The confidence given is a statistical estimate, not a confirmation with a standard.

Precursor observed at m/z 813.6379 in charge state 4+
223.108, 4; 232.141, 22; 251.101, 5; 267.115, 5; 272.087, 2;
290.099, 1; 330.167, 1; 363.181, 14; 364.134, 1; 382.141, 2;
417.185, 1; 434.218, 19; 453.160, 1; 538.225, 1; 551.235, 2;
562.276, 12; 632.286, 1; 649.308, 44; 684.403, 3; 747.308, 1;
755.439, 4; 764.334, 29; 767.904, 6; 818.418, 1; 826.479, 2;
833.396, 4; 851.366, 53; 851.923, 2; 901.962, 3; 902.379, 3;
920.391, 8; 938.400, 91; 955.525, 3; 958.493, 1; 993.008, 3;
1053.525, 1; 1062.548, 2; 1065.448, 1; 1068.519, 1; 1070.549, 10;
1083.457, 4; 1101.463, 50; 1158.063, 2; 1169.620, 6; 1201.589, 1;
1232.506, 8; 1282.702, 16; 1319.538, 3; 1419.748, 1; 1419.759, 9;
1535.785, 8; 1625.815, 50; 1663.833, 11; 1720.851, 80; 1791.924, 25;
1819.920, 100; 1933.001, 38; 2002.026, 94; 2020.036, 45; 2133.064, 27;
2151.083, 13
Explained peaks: {"y2": 232.141, "y3": 363.181, "y4": 434.218, "y5": 562.276, "y6": 649.308, "y7": 764.334, "y8": 851.366, "y9": 938.400, "y10": 1101.463, "y10++": 551.235, "y11": 1232.506, "y12": 1319.538, "b6": 684.403, "b7": 755.439, "b8": 826.479, "b9": 955.525, "b10": 1070.549, "b11": 1169.620, "b12": 1282.702, "b13": 1419.759, "b14++": 767.904, "b15": 1663.833, "b16": 1720.851, "b17": 1819.920, "b18": 1933.001, "b19": 2020.036, "b20": 2151.083, "y6-NH3": 632.286, "y7-NH3": 747.308, "y9-H2O": 920.391, "y10-H2O": 1083.457, "b10-NH3": 1053.525, "b16-H2O++": 851.923, "b18-NH3++": 958.493, "b19-H2O": 2002.026, "b20-H2O": 2133.064, "a17": 1791.924, "internal-YS-CO": 223.108, "internal-YS": 251.101, "internal-SSD-H2O": 272.087, "internal-SSD": 290.099, "internal-SMY-H2O": 364.134, "internal-SMY": 382.141, "internal-YSSD": 453.160}
Top hit: IRAETIAAEDVLHDEGVLSMYSSDSQAMGR
How sure: 99%
Formula: C135H219N39O50S2
Calculated monoisotopic mass: 3250.5234 Da
Share of listed intensity explained: 91%
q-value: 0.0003
Organism: Nitrososphaera viennensis
Observed mass: 3250.522 Da
Residues the ladder does not order: I1-I6, G29-R30

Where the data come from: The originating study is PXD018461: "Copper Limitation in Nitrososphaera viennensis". This one is from Nitrososphaera viennensis EN76. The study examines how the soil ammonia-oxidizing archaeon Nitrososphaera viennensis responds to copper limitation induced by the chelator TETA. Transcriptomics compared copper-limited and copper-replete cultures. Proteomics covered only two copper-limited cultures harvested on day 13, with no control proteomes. Experimental condition: strain: EN76; material: cells; treatment: copper limitation (TETA chelator); time: 13 days; extract: TRIzol protein extract. Peptides were generated by digestion with trypsin. What were the spectra measured on? Q Exactive Plus. Fragment m/z values are singly charged equivalents where a charge could be assigned, and as recorded otherwise.